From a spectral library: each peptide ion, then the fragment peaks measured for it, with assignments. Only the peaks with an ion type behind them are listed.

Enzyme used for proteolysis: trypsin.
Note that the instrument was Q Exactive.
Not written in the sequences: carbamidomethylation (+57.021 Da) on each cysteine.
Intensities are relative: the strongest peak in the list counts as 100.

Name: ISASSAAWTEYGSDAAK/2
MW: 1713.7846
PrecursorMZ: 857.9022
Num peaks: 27
129.103 34 y1-H2O
131.082 13 int. SA-CO
136.076 15 Y immonium
147.113 43 y1
159.077 54 int. SA
159.092 49 W immonium
173.129 49 a2
183.113 74 b2-H2O
200.140 19 y2-H2O
201.124 60 b2
218.150 22 y2
228.098 61 int. SAS-H2O
230.113 11 int. SAA
231.098 11 int. TE
244.166 19 a3
246.108 36 int. SAS
254.150 48 b3-H2O
289.188 36 y3
317.147 13 int. ASSA
491.244 21 y5
548.264 47 y6
711.330 62 y7
840.361 26 y8
923.407 14 y9-H2O
941.415 81 y9
1127.500 100 y10
1198.543 23 y11
Match probability: 0.99

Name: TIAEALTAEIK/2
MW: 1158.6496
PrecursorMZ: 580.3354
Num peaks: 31
102.056 6 E immonium
129.103 16 y1-H2O
130.087 4 y1-NH3
147.113 8 y1
155.082 2 int. TA-H2O
173.093 9 int. TA
185.129 3 int. IA
187.145 100 a2
197.129 4 b2-H2O
201.087 13 int. AE
215.140 23 b2
243.134 2 int. EI
260.198 8 y2
268.166 5 b3-H2O
272.125 12 int. AEA
286.177 5 b3
302.136 6 int. TAE
314.173 2 int. IAE
371.231 5 y3-H2O
385.210 2 int. IAEA
389.241 4 y3
397.209 2 b4-H2O
415.219 4 b4
460.277 6 y4
468.248 4 b5-H2O
486.253 5 b5
561.324 9 y5
674.409 3 y6
745.449 7 y7
874.489 2 y8
945.526 16 y9
Match probability: 0.99

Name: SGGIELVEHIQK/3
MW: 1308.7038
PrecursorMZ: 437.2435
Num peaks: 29
101.070 10 Q immonium
102.056 37 E immonium
110.072 95 H immonium
117.067 100 a2
129.103 63 y1-H2O
130.087 35 y1-NH3
145.061 89 b2
147.113 42 y1
184.072 11 b3-H2O
202.083 38 b3
228.135 22 int. GGI
257.162 24 y2-H2O
258.145 41 y2-NH3
275.173 26 y2
300.156 21 int. GIE
357.177 12 int. GGIE
362.181 16 int. EHI-H2O
366.179 72 int. VEH
379.209 9 int. HIQ
380.193 48 int. EHI
388.257 42 y3
479.263 47 int. LVEH
525.316 61 y4
636.348 21 y5-H2O
654.356 54 y5
753.429 72 y6
866.512 30 y7
977.541 29 y8-H2O
995.549 19 y8
Match probability: 0.99

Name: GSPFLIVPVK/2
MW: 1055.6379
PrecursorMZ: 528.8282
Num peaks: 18
117.066 4 a2
120.081 47 F immonium
129.103 27 y1-H2O
130.087 18 y1-NH3
145.060 5 b2
147.113 42 y1
224.103 3 b3-H2O
246.181 5 y2
343.235 100 y3
358.212 23 int. PFL
374.243 13 int. FLI
442.303 18 y4
456.798 3 y8 2+
471.299 6 int. PFLI
555.387 5 y5
570.366 4 int. PFLIV
668.471 16 y6
815.533 21 y7
Match probability: 0.99